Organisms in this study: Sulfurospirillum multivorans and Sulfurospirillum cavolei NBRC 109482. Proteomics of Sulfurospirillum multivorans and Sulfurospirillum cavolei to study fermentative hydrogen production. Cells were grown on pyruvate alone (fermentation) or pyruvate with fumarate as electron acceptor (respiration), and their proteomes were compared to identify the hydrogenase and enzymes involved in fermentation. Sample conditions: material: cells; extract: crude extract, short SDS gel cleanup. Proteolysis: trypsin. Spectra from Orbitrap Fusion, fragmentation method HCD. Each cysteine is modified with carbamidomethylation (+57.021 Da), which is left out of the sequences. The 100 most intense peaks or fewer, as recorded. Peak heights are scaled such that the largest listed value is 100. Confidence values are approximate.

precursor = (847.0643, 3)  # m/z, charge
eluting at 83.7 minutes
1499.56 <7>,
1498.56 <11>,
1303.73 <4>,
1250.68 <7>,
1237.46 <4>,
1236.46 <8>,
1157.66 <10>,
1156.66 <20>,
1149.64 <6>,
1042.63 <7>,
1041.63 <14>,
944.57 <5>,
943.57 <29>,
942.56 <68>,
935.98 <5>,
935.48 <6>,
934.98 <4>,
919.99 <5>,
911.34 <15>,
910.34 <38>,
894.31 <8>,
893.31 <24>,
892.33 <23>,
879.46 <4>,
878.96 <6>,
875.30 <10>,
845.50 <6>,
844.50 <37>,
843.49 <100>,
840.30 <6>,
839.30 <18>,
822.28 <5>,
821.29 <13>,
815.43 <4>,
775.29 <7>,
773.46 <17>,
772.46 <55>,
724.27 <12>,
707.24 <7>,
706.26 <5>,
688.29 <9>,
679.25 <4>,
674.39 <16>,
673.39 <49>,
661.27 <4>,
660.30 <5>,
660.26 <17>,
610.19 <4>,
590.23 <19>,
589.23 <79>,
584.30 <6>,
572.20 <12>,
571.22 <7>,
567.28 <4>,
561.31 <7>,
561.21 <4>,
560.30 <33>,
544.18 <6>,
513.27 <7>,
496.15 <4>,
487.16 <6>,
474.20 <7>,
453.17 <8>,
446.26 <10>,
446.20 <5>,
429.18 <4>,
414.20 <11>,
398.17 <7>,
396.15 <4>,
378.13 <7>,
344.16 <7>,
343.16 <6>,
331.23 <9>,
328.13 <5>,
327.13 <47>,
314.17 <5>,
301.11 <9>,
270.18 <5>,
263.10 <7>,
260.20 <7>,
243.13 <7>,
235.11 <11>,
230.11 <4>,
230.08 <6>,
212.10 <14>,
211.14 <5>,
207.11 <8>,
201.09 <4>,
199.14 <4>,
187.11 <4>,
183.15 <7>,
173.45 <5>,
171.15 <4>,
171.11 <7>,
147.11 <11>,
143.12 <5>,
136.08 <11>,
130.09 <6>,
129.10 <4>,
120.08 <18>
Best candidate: QTNCGYDAPNDFDVVAVLNDAIK
How sure: confident, 99%
Also possible: nothing close
Modifications: only the fixed ones; Monoisotopic mass: 2538.1697 Da; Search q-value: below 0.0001; Source protein: Ferritin-like protein (SMUL_1347, A0AA86DXX3); Residues: 89-111; Precursor neutral mass: 2538.171 Da; Residues whose order the peaks leave open: Q1-T2, C4-G5, P9-D11
Peak assignments: y8 at 843.49, int(PNDFD) at 589.23, y9 at 942.56, y7 at 772.46, y6 at 673.39, b3-17 at 327.13, b8 at 910.34, y8 13C at 844.50, y5 at 560.30, y9 13C at 943.57, b8-17 at 893.31, b8-18 at 892.33, y11 at 1156.66, int(PNDFD) 13C at 590.23, b7 at 839.30, imm. F at 120.08, y7 13C at 773.46, y6 13C at 674.39, b8 13C at 911.34, y10 at 1041.63, b2-18 at 212.10, b7-18 at 821.29, b6 at 724.27, imm. Y at 136.08, b13 at 1498.56, int(LNDA) at 414.20, y1 at 147.11, int(DF-28) at 235.11, y11 13C at 1157.66, y4 at 446.26, y3 at 331.23, int(PNDFDV) at 688.29, int(NDA) at 301.11, b8-17 13C at 894.31, b11 at 1236.46, int(DF) at 263.10, b3 at 344.16, y5 13C at 561.31, int(DAPN) at 398.17, y2 at 260.20, b13 13C at 1499.56, int(PNDF) at 474.20, int(VA) at 171.11, y10 13C at 1042.63, b6-17 at 707.24, int(DFD) at 378.13, int(LND) at 343.16, b7 13C at 840.30, y8 13C2 at 845.50, y1-17 at 130.09, b5-17 at 544.18, int(ND) at 230.08, b4-17 at 487.16, y9 13C2 at 944.57, b6-18 at 706.26, int(VVA) at 270.18, b7-17 at 822.28, int(DVV) at 314.17, b3-17 13C at 328.13, int(VA-28) at 143.12, int(VV-28) at 171.15, int(CGYD) at 496.15, y1-18 at 129.10, y15^2 at 815.43, b2 at 230.11, b11 13C at 1237.46, b5 at 561.21, y12 at 1303.73, int(VV) at 199.14